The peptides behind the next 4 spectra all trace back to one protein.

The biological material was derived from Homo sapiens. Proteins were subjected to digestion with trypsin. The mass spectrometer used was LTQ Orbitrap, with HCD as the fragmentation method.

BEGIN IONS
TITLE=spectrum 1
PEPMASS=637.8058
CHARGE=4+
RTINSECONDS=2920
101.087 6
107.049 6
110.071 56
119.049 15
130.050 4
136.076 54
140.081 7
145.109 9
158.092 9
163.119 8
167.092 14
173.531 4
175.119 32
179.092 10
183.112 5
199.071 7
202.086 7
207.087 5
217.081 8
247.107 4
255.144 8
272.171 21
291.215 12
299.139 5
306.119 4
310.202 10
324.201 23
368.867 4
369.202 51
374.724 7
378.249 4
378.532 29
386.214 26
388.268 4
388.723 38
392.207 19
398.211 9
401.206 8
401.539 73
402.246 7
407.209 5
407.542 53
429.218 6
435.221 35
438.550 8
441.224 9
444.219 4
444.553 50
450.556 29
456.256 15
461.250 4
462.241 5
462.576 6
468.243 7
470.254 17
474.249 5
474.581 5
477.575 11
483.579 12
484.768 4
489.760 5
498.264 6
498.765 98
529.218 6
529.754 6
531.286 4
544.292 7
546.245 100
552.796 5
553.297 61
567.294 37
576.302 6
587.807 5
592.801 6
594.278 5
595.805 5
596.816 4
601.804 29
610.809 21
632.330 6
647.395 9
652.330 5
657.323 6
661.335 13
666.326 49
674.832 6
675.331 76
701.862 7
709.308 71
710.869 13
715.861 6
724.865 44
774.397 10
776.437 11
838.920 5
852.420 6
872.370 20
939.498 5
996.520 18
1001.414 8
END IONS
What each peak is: {"546.245": "y4", "498.765": "b6²⁺", "675.331": "b9²⁺", "709.308": "y5", "110.071": "imm. H", "136.076": "imm. Y", "407.542": "b8³⁺", "666.326": "b9-H2O²⁺", "724.865": "b10²⁺", "388.723": "b4²⁺", "567.294": "b7²⁺", "175.119": "y1", "601.804": "b8-H2O²⁺", "378.532": "b7³⁺", "450.556": "b9³⁺", "386.214": "y3", "324.201": "b3²⁺", "272.171": "y2", "610.809": "b8²⁺", "872.370": "y6", "996.520": "b6", "470.254": "b5²⁺", "483.579": "b10³⁺", "776.437": "b4", "774.397": "b11²⁺", "145.109": "intact tag", "647.395": "b3", "158.092": "y1-NH3", "255.144": "y2-NH3", "1001.414": "y7", "217.081": "int SE", "402.246": "int K[iTRAQ4plex]E", "199.071": "int SE-H2O", "715.861": "b10-H2O²⁺", "529.218": "y4-NH3", "939.498": "b5", "489.760": "b6-H2O²⁺", "838.920": "b12²⁺", "461.250": "b5-H2O²⁺", "531.286": "int K[iTRAQ4plex]EE"}
First choice: [iTRAQ4plex]-TK[iTRAQ4plex]EEYGHSEVVEYYC[Carbamidomethyl]NPR [confident, 99%]

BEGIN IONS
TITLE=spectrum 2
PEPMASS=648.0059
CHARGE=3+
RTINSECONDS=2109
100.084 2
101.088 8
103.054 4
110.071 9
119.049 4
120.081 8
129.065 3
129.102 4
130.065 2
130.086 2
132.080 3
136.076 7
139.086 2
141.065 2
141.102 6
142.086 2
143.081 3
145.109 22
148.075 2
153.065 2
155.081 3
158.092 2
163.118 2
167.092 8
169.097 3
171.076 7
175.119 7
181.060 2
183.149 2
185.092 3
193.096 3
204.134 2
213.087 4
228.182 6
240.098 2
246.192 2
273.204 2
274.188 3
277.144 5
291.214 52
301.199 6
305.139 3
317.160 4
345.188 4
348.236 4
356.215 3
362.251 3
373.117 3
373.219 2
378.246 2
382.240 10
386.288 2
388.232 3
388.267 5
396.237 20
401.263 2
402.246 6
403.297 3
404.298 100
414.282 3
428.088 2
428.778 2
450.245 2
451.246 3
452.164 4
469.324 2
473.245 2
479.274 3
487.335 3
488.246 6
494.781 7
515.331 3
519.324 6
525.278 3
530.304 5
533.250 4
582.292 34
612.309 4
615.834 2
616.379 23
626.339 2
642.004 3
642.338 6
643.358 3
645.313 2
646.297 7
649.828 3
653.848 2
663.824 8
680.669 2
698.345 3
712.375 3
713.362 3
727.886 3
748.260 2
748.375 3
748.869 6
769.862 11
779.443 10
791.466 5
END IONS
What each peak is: {"404.298": "y2", "291.214": "y1", "582.292": "b7²⁺", "616.379": "y4", "145.109": "intact tag", "396.237": "b4²⁺", "769.862": "b10²⁺", "779.443": "y5", "663.824": "b8²⁺", "136.076": "imm. Y", "519.324": "y3", "642.338": "precursor-NH3³⁺", "791.466": "b4", "277.144": "a1", "213.087": "int PD", "373.117": "int PC[Carbamidomethyl]D", "642.004": "precursor-H2O³⁺", "712.375": "y9²⁺", "185.092": "int PD-CO", "305.139": "b1", "487.335": "int TLK[iTRAQ4plex]", "274.188": "y1-NH3", "645.313": "int K[iTRAQ4plex]PC[Carbamidomethyl]D", "273.204": "y1-H2O", "748.260": "int PC[Carbamidomethyl]DYPD", "386.288": "y2-H2O", "469.324": "int TLK[iTRAQ4plex]-H2O"}
First choice: [iTRAQ4plex]-C[Carbamidomethyl]TLK[iTRAQ4plex]PC[Carbamidomethyl]DYPDIK[iTRAQ4plex] [confident, 99%]

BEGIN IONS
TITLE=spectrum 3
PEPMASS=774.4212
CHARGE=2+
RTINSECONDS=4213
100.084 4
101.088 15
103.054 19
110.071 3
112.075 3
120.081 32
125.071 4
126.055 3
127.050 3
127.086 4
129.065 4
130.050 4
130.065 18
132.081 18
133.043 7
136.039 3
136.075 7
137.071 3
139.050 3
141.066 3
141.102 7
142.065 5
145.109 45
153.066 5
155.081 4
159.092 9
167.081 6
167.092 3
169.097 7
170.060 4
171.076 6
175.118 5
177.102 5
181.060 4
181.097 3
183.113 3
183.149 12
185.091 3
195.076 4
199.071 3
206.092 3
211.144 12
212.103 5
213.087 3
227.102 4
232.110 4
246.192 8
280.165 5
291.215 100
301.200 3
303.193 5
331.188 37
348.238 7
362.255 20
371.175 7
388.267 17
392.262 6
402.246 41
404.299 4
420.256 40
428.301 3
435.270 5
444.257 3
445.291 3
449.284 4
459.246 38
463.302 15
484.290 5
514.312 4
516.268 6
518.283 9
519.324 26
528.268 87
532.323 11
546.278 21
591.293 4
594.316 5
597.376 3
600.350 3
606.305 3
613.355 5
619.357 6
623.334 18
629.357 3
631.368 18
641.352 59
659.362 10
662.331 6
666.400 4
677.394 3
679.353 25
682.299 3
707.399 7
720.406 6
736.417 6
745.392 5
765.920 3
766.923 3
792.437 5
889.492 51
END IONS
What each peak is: {"291.215": "y1", "528.268": "b3-H2O", "641.352": "b4-H2O", "889.492": "y6", "145.109": "intact tag", "402.246": "y2-H2O", "420.256": "y2", "459.246": "b2", "331.188": "b1", "519.324": "y3", "679.353": "y4", "546.278": "b3", "631.368": "a4", "183.149": "int IP-CO", "211.144": "int IP", "659.362": "b4", "518.283": "a3", "159.092": "imm. W", "133.043": "imm. C(cam)", "371.175": "int PLC[Carbamidomethyl]", "662.331": "y4-NH3", "792.437": "y5", "303.193": "a1", "765.920": "precursor-NH3²⁺"}
First choice: [iTRAQ4plex]-WQSIPLC[Carbamidomethyl]VEK[iTRAQ4plex] [confident, 99%]

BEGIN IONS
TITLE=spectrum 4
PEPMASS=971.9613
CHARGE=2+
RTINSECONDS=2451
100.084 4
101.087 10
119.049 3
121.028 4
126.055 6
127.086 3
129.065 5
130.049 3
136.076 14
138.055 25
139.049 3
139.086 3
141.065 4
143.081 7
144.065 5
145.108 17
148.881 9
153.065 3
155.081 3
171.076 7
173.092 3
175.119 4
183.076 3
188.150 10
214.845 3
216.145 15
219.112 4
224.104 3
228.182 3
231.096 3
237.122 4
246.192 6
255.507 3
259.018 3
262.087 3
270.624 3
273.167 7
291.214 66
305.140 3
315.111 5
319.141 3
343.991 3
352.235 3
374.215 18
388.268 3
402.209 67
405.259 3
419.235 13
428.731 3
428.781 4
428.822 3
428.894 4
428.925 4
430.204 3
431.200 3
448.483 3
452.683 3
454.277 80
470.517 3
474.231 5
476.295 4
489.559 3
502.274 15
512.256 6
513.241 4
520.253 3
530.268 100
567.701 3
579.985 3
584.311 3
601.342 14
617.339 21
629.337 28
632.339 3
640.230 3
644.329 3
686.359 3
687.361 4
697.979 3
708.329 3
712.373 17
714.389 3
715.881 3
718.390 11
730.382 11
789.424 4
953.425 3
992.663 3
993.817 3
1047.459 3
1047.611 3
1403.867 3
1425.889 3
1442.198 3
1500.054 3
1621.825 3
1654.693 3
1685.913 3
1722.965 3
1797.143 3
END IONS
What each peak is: {"530.268": "b4", "454.277": "y2", "402.209": "b3", "291.214": "y1", "629.337": "b5", "617.339": "y3", "374.215": "a3", "712.373": "b6-H2O", "145.108": "intact tag", "216.145": "b1", "502.274": "a4", "136.076": "imm. Y", "601.342": "a5", "718.390": "y4", "730.382": "b6", "188.150": "a1", "273.167": "b2", "512.256": "b4-H2O", "789.424": "y5", "513.241": "b4-NH3", "173.092": "int AT", "155.081": "int AT-H2O", "262.087": "int TC[Carbamidomethyl]"}
First choice: [iTRAQ4plex]-AGEQVTYTC[Carbamidomethyl]ATYYK[iTRAQ4plex] [fairly confident, 90%]

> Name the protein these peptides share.
Complement factor H (CFH, P08603).

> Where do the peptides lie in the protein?
CTLKPCDYPDIK (320-331), TKEEYGHSEVVEYYCNPR (645-662), WQSIPLCVEK (858-867), AGEQVTYTCATYYK (1010-1023).

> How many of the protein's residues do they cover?
54 of 1231 residues, which is 4%.